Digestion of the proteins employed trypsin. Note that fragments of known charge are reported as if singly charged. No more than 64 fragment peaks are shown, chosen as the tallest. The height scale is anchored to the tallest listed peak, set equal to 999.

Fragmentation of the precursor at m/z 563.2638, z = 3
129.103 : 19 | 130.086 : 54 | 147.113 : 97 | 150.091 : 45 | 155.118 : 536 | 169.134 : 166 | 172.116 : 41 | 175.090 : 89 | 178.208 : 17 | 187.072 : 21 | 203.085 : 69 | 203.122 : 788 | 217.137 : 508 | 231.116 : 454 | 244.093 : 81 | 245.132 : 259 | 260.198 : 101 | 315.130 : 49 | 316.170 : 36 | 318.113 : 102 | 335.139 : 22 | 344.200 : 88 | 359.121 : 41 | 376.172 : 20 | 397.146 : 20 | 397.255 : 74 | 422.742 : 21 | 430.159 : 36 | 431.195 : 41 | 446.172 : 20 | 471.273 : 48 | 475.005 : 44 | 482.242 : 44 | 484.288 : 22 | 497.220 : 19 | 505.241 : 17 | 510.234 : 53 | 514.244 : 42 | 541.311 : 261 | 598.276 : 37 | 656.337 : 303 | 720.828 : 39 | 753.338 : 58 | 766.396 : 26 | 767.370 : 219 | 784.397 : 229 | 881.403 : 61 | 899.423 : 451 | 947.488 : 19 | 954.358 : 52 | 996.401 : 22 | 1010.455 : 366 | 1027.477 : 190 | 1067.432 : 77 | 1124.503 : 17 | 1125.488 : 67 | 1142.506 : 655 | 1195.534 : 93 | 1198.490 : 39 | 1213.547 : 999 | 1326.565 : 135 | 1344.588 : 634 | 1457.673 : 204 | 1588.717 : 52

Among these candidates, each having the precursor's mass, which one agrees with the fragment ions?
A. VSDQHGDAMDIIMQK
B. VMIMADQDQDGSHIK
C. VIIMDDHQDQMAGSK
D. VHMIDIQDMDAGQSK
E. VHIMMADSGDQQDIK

Chosen: B (VMIMADQDQDGSHIK).

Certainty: firm
Ions assigned:
129.103  y1-18
130.086  y1-17
147.113  y1
175.090  internal-MA-28
187.072  internal-AD
203.085  internal-MA
203.122  a2
217.137  internal-MI-28
231.116  b2
244.093  internal-DQ
245.132  internal-MI
260.198  y2
315.130  internal-ADQ
316.170  internal-IMA
318.113  internal-MAD
344.200  b3
359.121  internal-DQD
376.172  internal-MIM
397.146  internal-DGSH
397.255  y3
430.159  internal-ADQD
431.195  internal-IMAD
446.172  internal-MADQ
484.288  y4
505.241  y9-18^2
514.244  y9^2
541.311  y5
598.276  y11-18^2
656.337  y6
720.828  y13-17^2
767.370  y7-17
784.397  y7
899.423  y8
1010.455  y9-17
1027.477  y9
1124.503  y10-18
1125.488  y10-17
1142.506  y10
1195.534  y11-18
1213.547  y11
1326.565  y12-18
1344.588  y12
1457.673  y13
1588.717  y14